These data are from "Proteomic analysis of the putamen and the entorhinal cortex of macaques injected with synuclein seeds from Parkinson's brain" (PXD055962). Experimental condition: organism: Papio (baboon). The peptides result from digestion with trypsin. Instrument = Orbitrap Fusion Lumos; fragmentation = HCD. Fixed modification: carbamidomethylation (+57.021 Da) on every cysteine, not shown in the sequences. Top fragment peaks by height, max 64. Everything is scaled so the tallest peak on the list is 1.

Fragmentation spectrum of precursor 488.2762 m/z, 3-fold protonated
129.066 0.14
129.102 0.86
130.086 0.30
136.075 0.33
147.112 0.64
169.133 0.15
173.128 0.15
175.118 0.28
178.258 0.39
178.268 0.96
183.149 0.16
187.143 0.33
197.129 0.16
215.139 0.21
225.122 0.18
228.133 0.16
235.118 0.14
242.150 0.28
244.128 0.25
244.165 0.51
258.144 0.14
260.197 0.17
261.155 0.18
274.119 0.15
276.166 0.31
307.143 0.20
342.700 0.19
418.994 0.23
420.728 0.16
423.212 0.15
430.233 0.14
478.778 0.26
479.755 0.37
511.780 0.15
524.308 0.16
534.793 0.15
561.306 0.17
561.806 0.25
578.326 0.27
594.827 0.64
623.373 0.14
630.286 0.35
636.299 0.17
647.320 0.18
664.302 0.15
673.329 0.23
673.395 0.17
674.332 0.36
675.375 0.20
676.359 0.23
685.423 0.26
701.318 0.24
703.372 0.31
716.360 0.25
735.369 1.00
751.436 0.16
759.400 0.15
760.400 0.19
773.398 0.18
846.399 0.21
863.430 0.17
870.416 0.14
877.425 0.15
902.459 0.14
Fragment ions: {"y1 +K": 147.112, "y2 +L": 260.197, "y4 +TY": 524.308, "y5 +V": 623.373, "y6 +Q": 751.436, "y10++": 578.326, "y12++ +GH": 675.375, "b8++": 420.728, "y1-H2O": 129.102, "y1-NH3": 130.086, "b10-H2O++": 511.780, "Y immonium": 136.075}
Top hit: IGHPHGLQVTYLK
Conf.: 99%
Measured neutral mass: 1461.807 Da
Order not fixed by the main ion series: G2-H3, P4-L7, T10-Y11